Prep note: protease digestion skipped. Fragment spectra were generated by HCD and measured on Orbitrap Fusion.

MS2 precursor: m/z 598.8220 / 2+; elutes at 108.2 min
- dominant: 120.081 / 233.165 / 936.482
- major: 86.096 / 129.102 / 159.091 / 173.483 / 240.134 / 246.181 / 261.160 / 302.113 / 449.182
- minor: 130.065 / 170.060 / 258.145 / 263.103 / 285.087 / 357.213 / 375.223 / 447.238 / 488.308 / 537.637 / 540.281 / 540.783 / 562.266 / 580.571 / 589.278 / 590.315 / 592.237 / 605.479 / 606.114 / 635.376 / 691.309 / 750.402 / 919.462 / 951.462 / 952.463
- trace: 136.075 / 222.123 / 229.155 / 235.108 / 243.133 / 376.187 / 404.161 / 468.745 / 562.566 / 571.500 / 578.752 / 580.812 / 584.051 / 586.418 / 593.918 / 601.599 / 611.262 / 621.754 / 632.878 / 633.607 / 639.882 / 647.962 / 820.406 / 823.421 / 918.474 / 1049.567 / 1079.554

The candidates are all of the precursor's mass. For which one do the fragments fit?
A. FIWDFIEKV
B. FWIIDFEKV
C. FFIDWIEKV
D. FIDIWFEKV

(A)

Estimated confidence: secure, 99%
Peak assignments:
m/z 86.096: imm L/I
m/z 120.081: imm F
m/z 159.091: imm W
m/z 229.155: y2-NH3
m/z 233.165: a2
m/z 235.108: int DF-CO
m/z 240.134: int EK-H2O
m/z 243.133: int IE
m/z 246.181: y2
m/z 258.145: int EK
m/z 261.160: b2
m/z 263.103: int DF
m/z 302.113: int WD
m/z 357.213: y3-H2O
m/z 375.223: y3
m/z 376.187: int DFI
m/z 447.238: b3
m/z 449.182: int WDF
m/z 468.745: y7^2
m/z 488.308: y4
m/z 540.281: b8^2
m/z 562.266: b4
m/z 635.376: y5
m/z 750.402: y6
m/z 918.474: y7-H2O
m/z 919.462: y7-NH3
m/z 936.482: y7
m/z 951.462: b7
m/z 1049.567: y8
m/z 1079.554: b8